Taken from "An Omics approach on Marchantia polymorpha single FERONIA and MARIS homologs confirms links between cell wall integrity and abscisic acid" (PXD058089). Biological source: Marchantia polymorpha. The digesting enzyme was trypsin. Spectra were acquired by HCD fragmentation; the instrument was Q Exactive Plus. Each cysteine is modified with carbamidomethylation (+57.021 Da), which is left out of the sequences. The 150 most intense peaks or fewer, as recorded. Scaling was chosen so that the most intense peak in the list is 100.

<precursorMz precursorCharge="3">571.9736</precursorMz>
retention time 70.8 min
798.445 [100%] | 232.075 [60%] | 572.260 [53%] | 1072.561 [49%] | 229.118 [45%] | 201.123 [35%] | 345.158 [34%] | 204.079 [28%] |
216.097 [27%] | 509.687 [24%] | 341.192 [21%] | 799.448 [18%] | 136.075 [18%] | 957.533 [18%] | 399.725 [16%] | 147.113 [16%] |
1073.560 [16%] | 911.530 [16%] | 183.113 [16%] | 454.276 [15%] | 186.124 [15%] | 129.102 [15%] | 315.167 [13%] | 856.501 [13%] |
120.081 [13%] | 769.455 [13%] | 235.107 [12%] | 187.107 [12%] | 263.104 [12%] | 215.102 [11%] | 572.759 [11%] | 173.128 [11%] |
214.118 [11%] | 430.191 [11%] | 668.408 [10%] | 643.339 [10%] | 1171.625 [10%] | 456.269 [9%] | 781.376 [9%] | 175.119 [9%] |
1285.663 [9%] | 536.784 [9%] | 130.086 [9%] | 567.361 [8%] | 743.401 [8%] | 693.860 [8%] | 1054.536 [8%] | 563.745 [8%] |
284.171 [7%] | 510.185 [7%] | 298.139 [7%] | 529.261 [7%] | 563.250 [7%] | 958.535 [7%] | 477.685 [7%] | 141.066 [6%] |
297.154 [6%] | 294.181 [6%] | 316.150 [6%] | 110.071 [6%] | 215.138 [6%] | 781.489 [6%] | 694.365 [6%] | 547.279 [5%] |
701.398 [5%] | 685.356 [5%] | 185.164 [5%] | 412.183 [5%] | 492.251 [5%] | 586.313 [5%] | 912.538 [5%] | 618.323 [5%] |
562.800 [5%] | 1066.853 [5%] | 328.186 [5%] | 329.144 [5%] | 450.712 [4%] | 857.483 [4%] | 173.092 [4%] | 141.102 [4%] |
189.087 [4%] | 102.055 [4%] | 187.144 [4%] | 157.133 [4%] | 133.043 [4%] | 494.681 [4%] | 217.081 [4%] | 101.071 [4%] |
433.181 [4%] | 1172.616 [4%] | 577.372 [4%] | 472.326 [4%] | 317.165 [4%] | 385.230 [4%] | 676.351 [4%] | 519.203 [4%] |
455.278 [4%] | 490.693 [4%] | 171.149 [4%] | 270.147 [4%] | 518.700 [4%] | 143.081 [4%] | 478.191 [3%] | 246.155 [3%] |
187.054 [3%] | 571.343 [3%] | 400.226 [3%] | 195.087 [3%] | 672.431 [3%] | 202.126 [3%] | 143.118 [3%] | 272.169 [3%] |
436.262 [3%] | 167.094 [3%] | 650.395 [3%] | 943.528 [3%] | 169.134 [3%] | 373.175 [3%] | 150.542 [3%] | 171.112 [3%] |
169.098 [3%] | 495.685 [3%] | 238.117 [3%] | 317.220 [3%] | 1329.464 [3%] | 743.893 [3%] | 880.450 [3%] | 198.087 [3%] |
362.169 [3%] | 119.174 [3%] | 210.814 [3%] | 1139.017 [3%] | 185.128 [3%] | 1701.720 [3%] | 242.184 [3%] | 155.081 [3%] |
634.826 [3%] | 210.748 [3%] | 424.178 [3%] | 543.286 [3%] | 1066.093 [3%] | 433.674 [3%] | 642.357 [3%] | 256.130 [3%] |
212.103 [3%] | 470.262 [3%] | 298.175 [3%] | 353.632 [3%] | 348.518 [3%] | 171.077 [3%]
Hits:
1. IDVTNVDTSTTILGHK | confident
Calculated mass: 1712.8945 Da; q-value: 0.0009; Measured neutral mass: 1712.899 Da; Specificity: one end was not made by the enzyme
Peak annotations:
y1: 147.113
y2: 284.171
y3: 341.192
y4: 454.276
y5: 567.361
y6: 668.408
y7: 769.455
y7++: 385.230
y9: 957.533
y10: 1072.561
y10++: 536.784
y11: 1171.625
y11++: 586.313
y12: 1285.663
y12++: 643.339
y13++: 693.860
y14++: 743.401
b2: 229.118
b3: 328.186
y1-H2O: 129.102
y1-NH3: 130.086
y4-H2O: 436.262
y6-H2O: 650.395
y9-H2O++: 470.262
y12-NH3++: 634.826
y13-NH3++: 685.356
a2: 201.123
VTN-H2O internal: 297.154
DVT-H2O internal: 298.139
VTN internal: 315.167
DVT internal: 316.150
NVD internal: 329.144
DVTN internal: 430.191
imm(H): 110.071
a2 iso1: 202.126
y4 iso1: 455.278
y13++ iso1: 694.365
y9 iso1: 958.535
y10 iso1: 1073.560